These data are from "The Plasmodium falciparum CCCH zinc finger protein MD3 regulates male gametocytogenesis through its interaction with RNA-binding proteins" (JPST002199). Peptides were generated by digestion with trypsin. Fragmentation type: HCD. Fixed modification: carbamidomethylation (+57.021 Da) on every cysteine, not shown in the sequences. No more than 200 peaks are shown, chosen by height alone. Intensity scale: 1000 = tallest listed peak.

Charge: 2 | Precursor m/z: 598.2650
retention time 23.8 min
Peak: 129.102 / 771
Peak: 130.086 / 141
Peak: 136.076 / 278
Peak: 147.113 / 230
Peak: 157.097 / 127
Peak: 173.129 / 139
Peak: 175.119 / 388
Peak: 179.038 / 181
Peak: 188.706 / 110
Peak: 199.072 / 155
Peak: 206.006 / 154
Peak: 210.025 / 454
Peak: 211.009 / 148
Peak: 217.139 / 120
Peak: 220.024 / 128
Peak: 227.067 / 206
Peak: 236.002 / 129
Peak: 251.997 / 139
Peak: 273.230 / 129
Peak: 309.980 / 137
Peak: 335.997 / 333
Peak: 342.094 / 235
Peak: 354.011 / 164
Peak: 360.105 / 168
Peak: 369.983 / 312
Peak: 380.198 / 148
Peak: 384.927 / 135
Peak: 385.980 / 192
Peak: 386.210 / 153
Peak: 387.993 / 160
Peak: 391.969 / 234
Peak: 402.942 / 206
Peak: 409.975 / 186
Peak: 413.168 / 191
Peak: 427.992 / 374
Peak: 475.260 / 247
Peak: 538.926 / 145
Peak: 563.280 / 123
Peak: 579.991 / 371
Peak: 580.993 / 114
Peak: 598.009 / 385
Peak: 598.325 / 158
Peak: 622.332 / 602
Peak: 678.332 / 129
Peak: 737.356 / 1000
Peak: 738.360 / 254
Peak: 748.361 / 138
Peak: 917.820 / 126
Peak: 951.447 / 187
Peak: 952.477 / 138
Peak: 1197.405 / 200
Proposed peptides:
- EDDVDFSNVR (prob. 0.99)
Mods: none; Monoisotopic mass: 1194.5153 Da; Mass error: +0.1 ppm; Bonds covered: 6 of 9; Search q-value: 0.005; Measured neutral mass: 1194.515 Da
What each peak is: {"737.356": "y6", "622.332": "y5", "175.119": "y1", "738.360": "y6 13C", "475.260": "y4", "342.094": "b3-18", "227.067": "b2-18", "951.447": "y8", "360.105": "b3"}